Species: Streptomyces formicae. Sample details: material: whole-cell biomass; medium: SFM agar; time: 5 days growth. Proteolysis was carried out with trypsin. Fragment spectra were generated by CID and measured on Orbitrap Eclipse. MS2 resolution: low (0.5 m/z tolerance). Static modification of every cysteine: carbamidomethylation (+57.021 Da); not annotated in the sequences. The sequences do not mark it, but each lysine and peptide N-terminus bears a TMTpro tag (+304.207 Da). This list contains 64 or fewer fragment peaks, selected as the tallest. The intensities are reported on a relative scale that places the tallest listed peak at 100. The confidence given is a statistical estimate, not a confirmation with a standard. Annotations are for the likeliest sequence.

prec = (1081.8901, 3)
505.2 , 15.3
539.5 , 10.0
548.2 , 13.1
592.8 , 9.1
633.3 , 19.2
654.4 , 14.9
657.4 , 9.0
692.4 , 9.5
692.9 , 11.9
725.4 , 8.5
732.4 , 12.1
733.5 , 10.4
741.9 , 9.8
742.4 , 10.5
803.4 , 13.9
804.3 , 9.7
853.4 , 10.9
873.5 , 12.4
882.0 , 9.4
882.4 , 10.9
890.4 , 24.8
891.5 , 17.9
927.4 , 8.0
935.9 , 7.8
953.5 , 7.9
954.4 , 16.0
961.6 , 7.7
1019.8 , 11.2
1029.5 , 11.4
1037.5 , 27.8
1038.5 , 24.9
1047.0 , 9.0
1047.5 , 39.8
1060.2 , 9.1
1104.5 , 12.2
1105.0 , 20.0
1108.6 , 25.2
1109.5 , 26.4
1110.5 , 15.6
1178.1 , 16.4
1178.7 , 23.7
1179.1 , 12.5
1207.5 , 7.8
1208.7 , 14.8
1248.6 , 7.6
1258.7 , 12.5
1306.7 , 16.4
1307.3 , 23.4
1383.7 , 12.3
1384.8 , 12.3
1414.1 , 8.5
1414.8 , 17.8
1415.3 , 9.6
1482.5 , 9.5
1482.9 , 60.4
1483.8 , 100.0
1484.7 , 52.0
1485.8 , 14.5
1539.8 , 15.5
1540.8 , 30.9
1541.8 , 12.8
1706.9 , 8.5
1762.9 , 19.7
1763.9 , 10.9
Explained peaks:
- y5, 505.2
- y6, 633.3
- y7, 732.4
- y8, 803.4
- y9, 890.4
- y10, 1037.5
- y11, 1108.6
- y12, 1207.5
- y17^2, 853.4
- b2, 539.5
- b10, 1383.7
- b11, 1482.9
- b12, 1539.8
- b15^2, 927.4
- b20^2, 1178.1
- b25^2, 1414.1
- y9-NH3, 873.5
- b16-H2O^2, 953.5
- b22-NH3^2, 1248.6
- y9 iso1, 891.5
- b10 iso1, 1384.8
Match: YAPFESLAEAVGPDTALVAFSAVQSADGR (highly likely)
Mods: only the fixed ones | Formula: C139[13C]7H224N34[15N]2O47 | Precursor error: +2.0 ppm | Intensity explained: 32% | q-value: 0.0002